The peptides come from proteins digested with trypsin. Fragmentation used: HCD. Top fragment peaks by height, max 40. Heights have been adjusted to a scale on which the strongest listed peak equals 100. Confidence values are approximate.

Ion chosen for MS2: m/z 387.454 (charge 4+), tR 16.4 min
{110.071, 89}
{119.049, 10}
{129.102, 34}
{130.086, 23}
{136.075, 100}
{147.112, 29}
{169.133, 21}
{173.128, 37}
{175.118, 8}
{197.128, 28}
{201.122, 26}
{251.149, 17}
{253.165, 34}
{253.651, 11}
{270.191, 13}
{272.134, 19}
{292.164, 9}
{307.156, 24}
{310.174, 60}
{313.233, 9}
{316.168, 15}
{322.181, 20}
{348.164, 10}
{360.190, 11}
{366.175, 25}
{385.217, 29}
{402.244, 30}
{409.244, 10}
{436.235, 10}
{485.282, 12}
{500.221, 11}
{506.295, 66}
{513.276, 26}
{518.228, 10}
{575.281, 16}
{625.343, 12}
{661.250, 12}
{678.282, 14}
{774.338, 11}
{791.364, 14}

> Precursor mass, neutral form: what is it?
Evaluating 4 × (m/z − 1.00728) gives 1545.787 Da.

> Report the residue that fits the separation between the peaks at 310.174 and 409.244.
Delta = 99.070; match: valine (V) (residue mass 99.068).

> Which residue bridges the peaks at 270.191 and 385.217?
A difference of 115.026 is observed; it matches aspartate (D), residue mass 115.027.

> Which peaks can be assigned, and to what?
147.112: y1 +K
310.174: y2 +Y
409.244: y3 +V
506.295: y4 +P
253.651: y4^2+
322.181: y5^2+ +H
436.235: y7^2+ +DL
270.191: b2 +LR
385.217: b3 +D
513.276: b4 +Q
791.364: b6 +YD
129.102: y1-H2O
130.086: y1-NH3
292.164: y2-H2O
253.165: b2-NH3
774.338: b6-NH3
485.282: a4
169.133: int PV-CO
197.128: int PV
251.149: int LH
272.134: int RD
360.190: int PVY
366.175: int DLH
110.071: Imm-H
136.075: Imm-Y

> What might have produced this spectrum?
1) LRDQYDLHPVYK, 99%

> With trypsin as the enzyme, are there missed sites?
1: after R2.

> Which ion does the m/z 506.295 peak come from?
At m/z 506.295: y4, corresponding to the last 4 residues (PVYK), charge 1+.